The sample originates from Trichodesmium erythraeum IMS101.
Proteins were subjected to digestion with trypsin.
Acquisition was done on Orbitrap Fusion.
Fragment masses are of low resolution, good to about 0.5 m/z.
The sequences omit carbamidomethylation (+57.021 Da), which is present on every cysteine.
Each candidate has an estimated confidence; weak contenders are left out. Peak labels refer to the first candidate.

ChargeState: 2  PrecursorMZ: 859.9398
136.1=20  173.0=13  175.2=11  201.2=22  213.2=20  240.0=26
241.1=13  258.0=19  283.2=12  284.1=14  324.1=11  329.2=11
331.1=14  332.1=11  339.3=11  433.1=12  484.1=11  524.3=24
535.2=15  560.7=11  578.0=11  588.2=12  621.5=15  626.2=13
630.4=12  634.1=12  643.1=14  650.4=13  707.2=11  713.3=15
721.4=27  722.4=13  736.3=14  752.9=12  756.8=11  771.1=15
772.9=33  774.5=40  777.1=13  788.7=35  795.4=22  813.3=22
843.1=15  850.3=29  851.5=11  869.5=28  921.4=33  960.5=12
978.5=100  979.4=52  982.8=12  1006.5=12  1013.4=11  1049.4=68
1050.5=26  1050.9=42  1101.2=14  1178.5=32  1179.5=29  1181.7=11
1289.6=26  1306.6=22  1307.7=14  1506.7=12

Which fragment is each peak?
978.5 y10+ | 1049.4 y11+ | 979.4 y10+ iso1 | 921.4 y9+ | 1178.5 y12+ | 1179.5 y12+ iso1 | 850.3 y8+ | 869.5 b9+ | 721.4 y7+ | 1289.6 y13-NH3+ | 1050.5 y11+ iso1 | 524.3 b5-NH3+ | 1306.6 y13+ | 213.2 b2+ | 713.3 a7+ | 331.1 y3+ | 1307.7 y13+ iso1 | 284.1 b3+ | 650.4 y6+ | 722.4 y7+ iso1 | 960.5 y10-H2O+ | 1506.7 y15+ | 851.5 y8+ iso1 | 175.2 y1+

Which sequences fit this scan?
{"VLAEQEAGAEAFATGVR": "99%"}